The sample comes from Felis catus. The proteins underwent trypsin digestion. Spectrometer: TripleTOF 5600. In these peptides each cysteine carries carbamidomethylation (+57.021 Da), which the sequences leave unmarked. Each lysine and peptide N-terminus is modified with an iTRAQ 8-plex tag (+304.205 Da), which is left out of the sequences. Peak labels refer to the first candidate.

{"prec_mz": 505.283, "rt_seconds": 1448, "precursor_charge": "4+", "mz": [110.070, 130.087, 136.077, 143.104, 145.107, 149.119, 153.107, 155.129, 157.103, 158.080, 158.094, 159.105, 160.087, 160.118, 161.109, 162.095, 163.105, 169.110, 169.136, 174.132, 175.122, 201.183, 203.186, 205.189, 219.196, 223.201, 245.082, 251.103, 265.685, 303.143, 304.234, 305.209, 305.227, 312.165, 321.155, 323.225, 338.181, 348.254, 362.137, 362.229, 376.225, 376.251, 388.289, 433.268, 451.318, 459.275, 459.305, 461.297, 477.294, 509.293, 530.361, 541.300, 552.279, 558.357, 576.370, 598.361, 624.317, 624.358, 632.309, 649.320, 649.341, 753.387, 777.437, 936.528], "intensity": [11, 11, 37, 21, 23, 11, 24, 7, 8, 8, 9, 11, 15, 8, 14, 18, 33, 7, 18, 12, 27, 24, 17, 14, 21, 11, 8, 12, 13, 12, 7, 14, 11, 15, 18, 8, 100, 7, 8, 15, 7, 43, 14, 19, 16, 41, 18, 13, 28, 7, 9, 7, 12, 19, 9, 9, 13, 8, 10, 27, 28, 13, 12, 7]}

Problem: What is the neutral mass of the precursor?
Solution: First m/z − 1.00728, then × 4: 2017.103 Da.

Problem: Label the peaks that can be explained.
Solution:
175.122  y1
338.181  y2
552.279  y4
649.320  y5
376.251  b1
477.294  b2
576.370  b3
158.094  y1-NH3
321.155  y2-NH3
632.309  y5-NH3
558.357  b3-H2O
348.254  a1
362.137  int. VM(ox)D
136.077  imm. Y

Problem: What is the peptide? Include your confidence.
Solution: ATVM(ox)DVKPVDYR (0.99)

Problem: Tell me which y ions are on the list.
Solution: y1, y2, y4 and y5.